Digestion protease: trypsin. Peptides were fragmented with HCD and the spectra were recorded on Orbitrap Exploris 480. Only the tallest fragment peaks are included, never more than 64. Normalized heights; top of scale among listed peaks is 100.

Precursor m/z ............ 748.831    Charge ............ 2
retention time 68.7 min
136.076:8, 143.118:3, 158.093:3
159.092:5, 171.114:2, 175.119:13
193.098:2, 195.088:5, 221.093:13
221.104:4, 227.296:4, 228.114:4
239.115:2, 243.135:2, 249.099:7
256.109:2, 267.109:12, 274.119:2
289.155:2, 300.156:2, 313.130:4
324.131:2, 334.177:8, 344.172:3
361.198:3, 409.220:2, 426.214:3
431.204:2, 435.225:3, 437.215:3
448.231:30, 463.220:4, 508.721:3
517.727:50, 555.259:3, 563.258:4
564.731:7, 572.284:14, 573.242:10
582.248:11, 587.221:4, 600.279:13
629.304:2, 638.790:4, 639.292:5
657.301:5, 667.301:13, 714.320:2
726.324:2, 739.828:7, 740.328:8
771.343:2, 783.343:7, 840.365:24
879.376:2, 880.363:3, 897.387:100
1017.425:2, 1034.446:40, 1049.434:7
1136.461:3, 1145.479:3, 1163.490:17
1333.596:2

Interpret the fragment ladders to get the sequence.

With m/z 748.831 and charge 2+, the precursor has a neutral mass of 1495.647 Da.

y series read C-terminus first; origin at water plus a proton (19.018):
y1 175.119: +156.101 = R
y2 361.198: +186.079 = W
y3 448.231: +87.033 = S
y4 563.258: +115.027 = D
y5 726.324: +163.066 = Y
y6 783.343: +57.019 = G
y7 840.365: +57.022 = G
y8 897.387: +57.022 = G
y9 1034.446: +137.059 = H
y10 1163.490: +129.044 = E
y12 1333.596: +170.106 = possibly A + V, or G + L/I
From: last y ion; to: whole peptide (MH+); difference: 163.06 = Y

The b ladder begins at 1.007 (a proton) and is read from the N-terminus:
b2 221.093: +220.086 = possibly G + Y
b3 334.177: +113.084 = L/I
b4 463.220: +129.043 = E
b5 600.279: +137.059 = H
b6 657.301: +57.022 = G
b7 714.320: +57.019 = G
b8 771.343: +57.023 = G
b10 1049.434: +278.091 = possibly D + Y, or F + M, or M + M(+15.99)
b11 1136.461: +87.027 = S
From the final b ion to the whole peptide (MH+ minus water): 342.18 = possibly R + W

Given the precursor mass, the b ion at 221.093 and the y ion at 1333.596 break bonds that are 57.03 apart: G

Result: YGIEHGGGYDSWR, 1495.648 Da (calculated). The mass differences alone cannot distinguish L from I.

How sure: 99%
What each peak is: 136.076: immonium Y | 143.118: GI-CO internal | 158.093: y1-NH3 | 159.092: immonium W | 171.114: GI internal | 175.119: y1 | 193.098: a2 | 195.088: HG internal | 221.093: b2 | 239.115: EH-CO internal | 243.135: IE internal | 249.099: EH-H2O internal | 256.109: SW-H2O internal | 267.109: EH internal | 274.119: SW internal | 300.156: GIE internal | 324.131: EHG internal | 334.177: b3 | 344.172: y2-NH3 | 361.198: y2 | 431.204: y3-NH3 | 435.225: a4 | 437.215: GIEH internal | 448.231: y3 | 463.220: b4 | 508.721: y9-H2O^2 | 517.727: y9^2 | 563.258: y4 | 572.284: a5 | 573.242: y10-H2O^2 | 582.248: y10^2 | 600.279: b5 | 629.304: a6 | 638.790: y11^2 | 639.292: b6-H2O | 657.301: b6 | 667.301: y12^2 | 714.320: b7 | 726.324: y5 | 739.828: parent-H2O^2 | 740.328: parent-H2O^2 M+1 | 771.343: b8 | 783.343: y6 | 840.365: y7 | 879.376: y8-H2O | 880.363: y8-NH3 | 897.387: y8 | 1017.425: y9-NH3 | 1034.446: y9 | 1049.434: b10 | 1136.461: b11 | 1145.479: y10-H2O | 1163.490: y10 | 1333.596: y12